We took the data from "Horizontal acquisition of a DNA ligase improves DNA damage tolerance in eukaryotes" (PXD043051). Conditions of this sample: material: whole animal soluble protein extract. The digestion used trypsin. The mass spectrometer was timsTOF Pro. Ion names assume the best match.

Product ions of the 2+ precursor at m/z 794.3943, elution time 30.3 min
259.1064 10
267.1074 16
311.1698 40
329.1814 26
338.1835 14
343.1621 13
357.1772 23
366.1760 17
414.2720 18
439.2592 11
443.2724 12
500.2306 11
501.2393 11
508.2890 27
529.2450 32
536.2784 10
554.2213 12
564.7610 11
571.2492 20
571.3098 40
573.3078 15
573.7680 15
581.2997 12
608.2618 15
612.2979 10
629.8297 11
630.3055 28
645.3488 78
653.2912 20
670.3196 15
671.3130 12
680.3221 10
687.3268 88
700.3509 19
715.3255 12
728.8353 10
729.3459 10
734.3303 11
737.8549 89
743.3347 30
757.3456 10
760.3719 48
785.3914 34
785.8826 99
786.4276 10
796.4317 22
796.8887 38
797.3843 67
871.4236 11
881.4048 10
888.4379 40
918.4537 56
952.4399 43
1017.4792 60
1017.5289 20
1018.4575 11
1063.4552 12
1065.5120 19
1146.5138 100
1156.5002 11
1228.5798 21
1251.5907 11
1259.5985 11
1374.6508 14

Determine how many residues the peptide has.
13 residues in total.

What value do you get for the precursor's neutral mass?
Computed: 1586.774 Da. Method: (m/z − 1.00728) × 2.

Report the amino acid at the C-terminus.
R, arginine.

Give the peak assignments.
{"y2": 338.18, "y4": 508.29, "y5": 645.35, "y6": 760.37, "y7": 888.44, "y8": 1017.48, "y9": 1146.51, "y9²⁺": 573.77, "y10": 1259.60, "y10²⁺": 630.31, "y11²⁺": 687.33, "y12²⁺": 737.85, "b3": 329.18, "b5": 571.31, "b6": 700.35, "y8-H2O²⁺": 500.23, "y9-H2O²⁺": 564.76, "y12-H2O²⁺": 728.84, "y12-NH3²⁺": 729.35, "b3-H2O": 311.17, "b9-NH3": 1063.46, "precursor-H2O²⁺": 785.39, "precursor-NH3²⁺": 785.88, "NIE internal": 357.18}

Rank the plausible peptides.
1) ITNIEEQDHGLYR | firm

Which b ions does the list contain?
b3, b5 and b6.

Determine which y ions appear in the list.
y2, y4, y5, y6, y7, y8, y9, y10, y11 and y12.